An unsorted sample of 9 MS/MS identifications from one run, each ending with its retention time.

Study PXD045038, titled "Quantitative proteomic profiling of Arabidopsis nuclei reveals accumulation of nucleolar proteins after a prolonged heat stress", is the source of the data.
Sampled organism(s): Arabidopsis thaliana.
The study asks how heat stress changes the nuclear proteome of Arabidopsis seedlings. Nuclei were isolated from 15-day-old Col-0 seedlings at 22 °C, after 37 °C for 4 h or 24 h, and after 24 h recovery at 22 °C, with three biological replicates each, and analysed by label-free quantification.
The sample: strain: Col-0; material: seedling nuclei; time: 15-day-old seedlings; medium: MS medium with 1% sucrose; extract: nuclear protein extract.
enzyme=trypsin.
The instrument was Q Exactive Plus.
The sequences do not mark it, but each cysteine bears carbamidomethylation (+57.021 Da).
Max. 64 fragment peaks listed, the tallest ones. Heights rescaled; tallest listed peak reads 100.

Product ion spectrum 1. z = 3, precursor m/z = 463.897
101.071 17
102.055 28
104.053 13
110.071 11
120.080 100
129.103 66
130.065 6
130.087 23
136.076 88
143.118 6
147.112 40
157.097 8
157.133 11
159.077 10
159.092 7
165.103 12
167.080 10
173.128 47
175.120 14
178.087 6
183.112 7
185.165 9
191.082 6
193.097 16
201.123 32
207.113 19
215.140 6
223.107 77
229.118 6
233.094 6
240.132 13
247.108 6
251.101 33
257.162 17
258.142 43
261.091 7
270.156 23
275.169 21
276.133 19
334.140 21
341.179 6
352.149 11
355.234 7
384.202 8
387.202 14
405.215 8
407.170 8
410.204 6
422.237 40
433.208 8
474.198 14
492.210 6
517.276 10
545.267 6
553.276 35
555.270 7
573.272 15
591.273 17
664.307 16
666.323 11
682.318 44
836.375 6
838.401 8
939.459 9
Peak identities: 147.112 y1, 275.169 y2, 422.237 y3, 553.276 y4, 682.318 y5, 838.401 y7, 939.459 y8, 251.101 b2, 352.149 b3, 129.103 y1-H2O, 130.087 y1-NH3, 258.142 y2-NH3, 405.215 y3-NH3, 664.307 y5-H2O, 334.140 b3-H2O, 433.208 b4-H2O, 591.273 b6-H2O, 223.107 a2, 157.097 GV internal, 159.077 TG internal, 173.128 TV-CO internal, 183.112 TV-H2O internal, 201.123 TV internal, 229.118 VE internal, 233.094 EM-CO internal, 261.091 EM internal, 276.133 FQ internal, 407.170 MFQ internal, 101.071 imm Q, 102.055 imm E, 104.053 imm M, 120.080 imm F, 136.076 imm Y
First choice: SYTVTGVEMFQK - 99%
Retention time: 34.4 min

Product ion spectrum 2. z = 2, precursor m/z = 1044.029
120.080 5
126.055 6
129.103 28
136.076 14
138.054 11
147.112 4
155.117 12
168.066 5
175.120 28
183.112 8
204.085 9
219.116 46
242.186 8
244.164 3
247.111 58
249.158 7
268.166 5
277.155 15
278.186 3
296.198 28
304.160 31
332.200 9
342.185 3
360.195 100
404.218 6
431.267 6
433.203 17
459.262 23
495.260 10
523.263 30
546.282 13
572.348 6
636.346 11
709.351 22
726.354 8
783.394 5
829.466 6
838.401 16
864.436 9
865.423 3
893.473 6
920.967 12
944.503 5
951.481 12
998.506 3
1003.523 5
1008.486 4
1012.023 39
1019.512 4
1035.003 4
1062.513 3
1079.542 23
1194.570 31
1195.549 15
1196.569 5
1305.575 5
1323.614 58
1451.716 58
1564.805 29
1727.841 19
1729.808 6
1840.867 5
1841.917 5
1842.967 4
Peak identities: 175.120 y1, 304.160 y2, 433.203 y3, 546.282 y4, 709.351 y5, 838.401 y6, 951.481 y7, 1079.542 y8, 1194.570 y9, 1323.614 y10, 1451.716 y11, 726.354 y11^2+, 1564.805 y12, 1727.841 y13, 864.436 y13^2+, 920.967 y14^2+, 247.111 b2, 360.195 b3, 523.263 b4, 636.346 b5, 893.473 b7, 1062.513 y8-NH3, 1305.575 y10-H2O, 183.112 b2-CH4SO, 296.198 b3-CH4SO, 342.185 b3-H2O, 459.262 b4-CH4SO, 572.348 b5-CH4SO, 219.116 a2, 332.200 a3, 1012.023 parent-CH4SO^2+, 1035.003 parent-H2O^2+, 242.186 LK internal, 249.158 LY-CO internal, 277.155 LY internal, 136.076 imm Y
First choice: M[Oxidation]VLYLKEDQLEYLEER - 99%
Retention time: 40.5 min

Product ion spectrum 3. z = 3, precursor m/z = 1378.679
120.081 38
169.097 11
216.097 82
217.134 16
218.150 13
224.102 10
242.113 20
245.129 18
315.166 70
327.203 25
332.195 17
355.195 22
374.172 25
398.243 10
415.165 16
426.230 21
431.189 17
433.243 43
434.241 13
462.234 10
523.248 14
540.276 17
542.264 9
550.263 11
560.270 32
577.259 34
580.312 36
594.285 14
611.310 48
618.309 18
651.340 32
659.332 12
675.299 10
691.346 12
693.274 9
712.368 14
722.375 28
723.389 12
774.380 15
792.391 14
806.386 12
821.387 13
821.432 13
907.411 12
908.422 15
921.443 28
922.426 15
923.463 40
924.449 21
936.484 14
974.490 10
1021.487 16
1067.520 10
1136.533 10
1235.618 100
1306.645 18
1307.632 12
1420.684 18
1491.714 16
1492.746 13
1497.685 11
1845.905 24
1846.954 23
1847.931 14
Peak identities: 218.150 y2, 332.195 y3, 433.243 y4, 580.312 y5, 651.340 y6, 722.375 y7, 936.484 y9, 1067.520 y10, 618.309 y12^2+, 1306.645 y13, 1420.684 y14, 1491.714 y15, 1845.905 y19, 923.463 y19^2+, 216.097 b2, 315.166 b3, 462.234 b4, 577.259 b5, 821.387 b7, 908.422 b8, 1021.487 b9, 1136.533 b10, 1235.618 b11, 1497.685 b13, 434.241 a4, 169.097 AP internal, 217.134 PF-CO internal, 224.102 PSG-H2O internal, 242.113 PSG internal, 245.129 PF internal, 355.195 PSGL internal, 374.172 PFE internal, 415.165 PAMD internal, 431.189 PFEG internal, 540.276 PSGLAN internal, 560.270 PFSLD internal, 691.346 PFEGFL internal, 120.081 imm F
First choice: TNVFDPFSLDVFDPFEGFLTPSGLANAPAMDVAAFTNAK - 90%
Retention time: 85.9 min

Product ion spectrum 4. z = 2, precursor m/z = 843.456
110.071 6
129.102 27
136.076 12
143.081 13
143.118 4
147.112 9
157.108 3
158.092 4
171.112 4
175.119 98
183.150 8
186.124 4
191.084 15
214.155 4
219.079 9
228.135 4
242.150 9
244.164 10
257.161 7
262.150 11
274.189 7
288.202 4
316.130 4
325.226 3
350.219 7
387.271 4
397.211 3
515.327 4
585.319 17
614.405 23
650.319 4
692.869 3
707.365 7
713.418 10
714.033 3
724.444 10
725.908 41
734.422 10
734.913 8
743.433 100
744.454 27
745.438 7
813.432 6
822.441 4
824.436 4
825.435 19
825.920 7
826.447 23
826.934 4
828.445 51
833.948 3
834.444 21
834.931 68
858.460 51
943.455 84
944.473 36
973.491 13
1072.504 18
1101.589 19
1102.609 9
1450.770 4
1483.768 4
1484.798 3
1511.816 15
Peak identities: 175.119 y1, 274.189 y2, 387.271 y3, 515.327 y4, 614.405 y5, 743.433 y6, 858.460 y7, 973.491 y8, 1101.589 y9, 734.422 y12^2+, 219.079 b2, 316.130 b3, 585.319 b5, 713.418 b6, 828.445 b7, 943.455 b8, 1072.504 b9, 650.319 b11^2+, 1511.816 b13, 157.108 y1-H2O, 158.092 y1-NH3, 257.161 y2-NH3, 725.908 y12-NH3^2+, 191.084 a2, 834.444 parent-H2O^2+, 834.931 parent-NH3^2+, 214.155 QI-CO internal, 228.135 VQ internal, 242.150 QI internal
First choice: SMPIRKDDEVQIVR - 99%
Retention time: 19.7 min

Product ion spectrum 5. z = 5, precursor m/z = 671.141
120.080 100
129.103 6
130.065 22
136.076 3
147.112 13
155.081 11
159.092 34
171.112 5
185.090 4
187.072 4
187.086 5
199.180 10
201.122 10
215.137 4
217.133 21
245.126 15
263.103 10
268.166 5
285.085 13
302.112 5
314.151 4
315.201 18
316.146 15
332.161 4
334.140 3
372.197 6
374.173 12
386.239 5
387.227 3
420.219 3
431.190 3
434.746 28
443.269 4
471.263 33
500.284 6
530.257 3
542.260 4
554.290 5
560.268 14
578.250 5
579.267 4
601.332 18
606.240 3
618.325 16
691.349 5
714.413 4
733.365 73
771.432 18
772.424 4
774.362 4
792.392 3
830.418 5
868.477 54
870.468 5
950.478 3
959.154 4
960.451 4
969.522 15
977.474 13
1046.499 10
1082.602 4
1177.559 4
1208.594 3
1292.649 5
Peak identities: 147.112 y1, 315.201 y3, 386.239 y4, 500.284 y5, 601.332 y6, 714.413 y7, 771.432 y8, 868.477 y9, 434.746 y9^2+, 969.522 y10, 1082.602 y11, 372.197 b3, 471.263 b4, 618.325 b5, 733.365 b6, 830.418 b7, 977.474 b8, 1292.649 b11, 129.103 y1-H2O, 201.122 y2-NH3, 960.451 b8-NH3, 1046.499 b9-H2O, 443.269 a4, 155.081 PG internal, 171.112 GL internal, 187.072 EG internal, 215.137 LT internal, 217.133 PF-CO internal, 245.126 PF internal, 263.103 FD internal, 268.166 PGL internal, 302.112 WD internal, 314.151 PFS-H2O internal, 316.146 SLD internal, 332.161 PFS internal, 334.140 FEG internal, 431.190 PFEG internal, 554.290 PGLTNA internal, 560.268 PFSLD internal, 120.080 imm F, 159.092 imm W
First choice: RTNVFDPFSLDVWDPFEGFLTPGLTNAPAK - 99%
Retention time: 84.1 min

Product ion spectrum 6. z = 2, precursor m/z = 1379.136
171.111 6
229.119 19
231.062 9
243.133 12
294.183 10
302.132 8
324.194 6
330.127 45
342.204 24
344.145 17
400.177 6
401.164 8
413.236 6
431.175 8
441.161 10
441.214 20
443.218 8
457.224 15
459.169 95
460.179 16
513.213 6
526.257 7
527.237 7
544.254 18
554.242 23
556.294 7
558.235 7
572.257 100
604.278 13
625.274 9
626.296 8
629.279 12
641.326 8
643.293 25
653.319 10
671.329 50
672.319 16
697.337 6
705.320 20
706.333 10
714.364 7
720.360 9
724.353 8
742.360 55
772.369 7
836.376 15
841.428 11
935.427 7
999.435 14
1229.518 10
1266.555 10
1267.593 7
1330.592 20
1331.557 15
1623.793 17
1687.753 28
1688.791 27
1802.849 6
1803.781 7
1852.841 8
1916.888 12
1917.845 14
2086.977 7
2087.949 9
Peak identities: 294.183 y2, 441.214 y3, 604.278 y4, 705.320 y5, 836.376 y6, 999.435 y7, 1229.518 y9, 1330.592 y10, 1687.753 y13, 2086.977 y17, 231.062 b2, 330.127 b3, 459.169 b4, 572.257 b5, 671.329 b6, 742.360 b7, 841.428 b8, 641.326 y5-CH4SO, 772.369 y6-CH4SO, 935.427 y7-CH4SO, 1852.841 y15-CH4SO, 441.161 b4-H2O, 554.242 b5-H2O, 653.319 b6-H2O, 724.353 b7-H2O, 302.132 a3, 431.175 a4, 714.364 a7, 171.111 VA internal, 229.119 VE internal, 243.133 EL internal, 324.194 VEL-H2O internal, 342.204 VEL internal, 344.145 DVE internal, 413.236 ELVA internal
First choice: DDVELVAVNDPFITTEYMTYM[Oxidation]FK - 99%
Retention time: 66.9 min

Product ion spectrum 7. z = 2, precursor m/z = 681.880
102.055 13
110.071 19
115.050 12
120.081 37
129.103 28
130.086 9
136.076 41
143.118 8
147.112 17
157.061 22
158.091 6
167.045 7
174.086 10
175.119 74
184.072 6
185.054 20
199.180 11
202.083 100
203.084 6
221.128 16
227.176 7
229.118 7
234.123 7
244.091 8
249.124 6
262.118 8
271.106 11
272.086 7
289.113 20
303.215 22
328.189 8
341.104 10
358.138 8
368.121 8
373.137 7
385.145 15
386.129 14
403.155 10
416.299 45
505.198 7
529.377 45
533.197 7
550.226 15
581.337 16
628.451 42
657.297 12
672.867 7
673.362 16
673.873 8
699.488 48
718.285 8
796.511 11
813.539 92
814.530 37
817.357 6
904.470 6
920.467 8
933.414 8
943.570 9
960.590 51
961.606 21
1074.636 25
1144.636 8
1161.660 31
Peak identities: 175.119 y1, 303.215 y2, 416.299 y3, 529.377 y4, 628.451 y5, 699.488 y6, 813.539 y7, 960.590 y8, 1074.636 y9, 1161.660 y10, 581.337 y10^2+, 202.083 b2, 289.113 b3, 403.155 b4, 550.226 b5, 158.091 y1-NH3, 796.511 y7-NH3, 943.570 y8-NH3, 1144.636 y10-NH3, 184.072 b2-H2O, 185.054 b2-NH3, 271.106 b3-H2O, 272.086 b3-NH3, 385.145 b4-H2O, 386.129 b4-NH3, 533.197 b5-NH3, 718.285 b7-NH3, 817.357 b8-NH3, 174.086 a2, 672.867 parent-H2O^2+, 673.362 parent-NH3^2+, 199.180 IL-CO internal, 227.176 IL internal, 234.123 NF-CO internal, 262.118 NF internal, 120.081 imm F, 203.084 b2 isotope
First choice: SNSNFNAVILKR - 99%
Retention time: 24.2 min

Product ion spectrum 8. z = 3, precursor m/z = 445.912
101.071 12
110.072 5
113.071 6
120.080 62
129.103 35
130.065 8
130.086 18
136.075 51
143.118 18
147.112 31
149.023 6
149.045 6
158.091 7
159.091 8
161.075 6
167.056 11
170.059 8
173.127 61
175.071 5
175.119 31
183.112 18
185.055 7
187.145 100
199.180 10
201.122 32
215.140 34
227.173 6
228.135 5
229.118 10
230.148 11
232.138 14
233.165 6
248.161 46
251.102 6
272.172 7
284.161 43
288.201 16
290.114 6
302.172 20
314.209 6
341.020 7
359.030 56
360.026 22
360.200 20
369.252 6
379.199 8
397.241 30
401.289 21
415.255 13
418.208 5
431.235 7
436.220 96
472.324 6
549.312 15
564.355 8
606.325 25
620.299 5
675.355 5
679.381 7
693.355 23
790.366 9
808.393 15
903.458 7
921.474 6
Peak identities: 147.112 y1, 248.161 y2, 379.199 y3, 436.220 y4, 549.312 y5, 606.325 y6, 693.355 y7, 808.393 y8, 921.474 y9, 215.140 b2, 302.172 b3, 415.255 b4, 129.103 y1-H2O, 130.086 y1-NH3, 230.148 y2-H2O, 418.208 y4-H2O, 675.355 y7-H2O, 790.366 y8-H2O, 903.458 y9-H2O, 284.161 b3-H2O, 397.241 b4-H2O, 187.145 a2, 173.127 LS-CO internal, 183.112 LS-H2O internal, 199.180 II-CO internal, 201.122 LS internal, 227.173 II internal, 228.135 GIG internal, 229.118 ID internal, 314.209 LSI internal
First choice: TLSIIDSGIGMTK - 99%
Retention time: 41.0 min

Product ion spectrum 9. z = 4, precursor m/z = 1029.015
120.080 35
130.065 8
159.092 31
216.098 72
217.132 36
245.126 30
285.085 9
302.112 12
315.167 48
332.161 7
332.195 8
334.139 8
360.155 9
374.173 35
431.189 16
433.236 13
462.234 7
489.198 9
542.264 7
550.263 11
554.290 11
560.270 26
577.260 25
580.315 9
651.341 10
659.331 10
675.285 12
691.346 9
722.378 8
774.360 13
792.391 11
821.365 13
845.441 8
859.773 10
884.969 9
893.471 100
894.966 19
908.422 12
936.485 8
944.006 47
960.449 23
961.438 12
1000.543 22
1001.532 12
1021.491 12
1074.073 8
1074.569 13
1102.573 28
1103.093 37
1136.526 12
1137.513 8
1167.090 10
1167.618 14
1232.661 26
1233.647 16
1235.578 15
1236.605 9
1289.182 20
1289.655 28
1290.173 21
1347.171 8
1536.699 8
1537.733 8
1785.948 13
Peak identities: 332.195 y3, 433.236 y4, 580.315 y5, 651.341 y6, 722.378 y7, 936.485 y9, 1232.661 y12, 1785.948 y18, 893.471 y18^2+, 944.006 y19^2+, 1000.543 y20^2+, 1074.073 y21^2+, 1102.573 y22^2+, 1167.090 y23^2+, 1289.182 y25^2+, 859.773 y25^3+, 216.098 b2, 315.167 b3, 462.234 b4, 577.260 b5, 908.422 b8, 1021.491 b9, 1136.526 b10, 1235.578 b11, 1536.699 b13, 884.969 y18-NH3^2+, 217.132 PF-CO internal, 245.126 PF internal, 302.112 WD internal, 332.161 PFS internal, 334.139 FEG internal, 360.155 FDP internal, 374.173 PFE internal, 431.189 PFEG internal, 489.198 DPFE internal, 554.290 PGLTNA internal, 560.270 PFSLD internal, 691.346 PFEGFL internal, 120.080 imm F, 159.092 imm W, 1074.569 y21^2+ isotope
First choice: TNVFDPFSLDVWDPFEGFLTPGLTNAPAKDVAAFTNAK - 99%
Retention time: 85.9 min